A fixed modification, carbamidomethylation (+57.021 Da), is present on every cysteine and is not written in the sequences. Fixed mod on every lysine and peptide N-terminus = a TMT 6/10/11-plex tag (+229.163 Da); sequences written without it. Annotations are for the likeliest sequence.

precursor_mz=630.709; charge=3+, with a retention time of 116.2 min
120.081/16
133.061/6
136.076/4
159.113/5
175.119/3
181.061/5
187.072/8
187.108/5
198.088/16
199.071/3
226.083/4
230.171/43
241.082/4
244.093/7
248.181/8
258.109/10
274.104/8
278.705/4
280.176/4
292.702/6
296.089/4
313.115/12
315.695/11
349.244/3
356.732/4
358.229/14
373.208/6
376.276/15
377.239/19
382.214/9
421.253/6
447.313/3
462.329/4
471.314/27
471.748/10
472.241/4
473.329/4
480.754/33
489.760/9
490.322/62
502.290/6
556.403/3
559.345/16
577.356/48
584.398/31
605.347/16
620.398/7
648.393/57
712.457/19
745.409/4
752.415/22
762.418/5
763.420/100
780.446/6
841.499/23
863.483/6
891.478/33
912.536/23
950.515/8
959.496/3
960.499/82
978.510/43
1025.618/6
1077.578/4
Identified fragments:
y1 376.276
y2 490.322
y3 605.347
y4 752.415
b1 358.229
b2 471.314
b3 584.398
b4 712.457
b5 841.499
b6 912.536
b7 1025.618
a3 556.403
immonium F 120.081
cleaved tag 230.171
Matches:
1. QLIQEALIFDNK, 99%
Molecular formula: C81[13C]8H146N18[15N]2O24 | Theoretical neutral mass: 1889.1028 Da | Intensity explained: 32% | Bonds covered: 11 of 11 | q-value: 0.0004 | Measured neutral mass: 1889.105 Da | Cleavage: one end was not made by the enzyme | Residues whose order the peaks leave open: none

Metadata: The sample was taken from Mus musculus. Sample conditions: material: spinal cord, Triton X-100 insoluble fraction; extract: 0.5% Triton X-100 insoluble fraction. Protease: trypsin. Spectra from Orbitrap Fusion Lumos.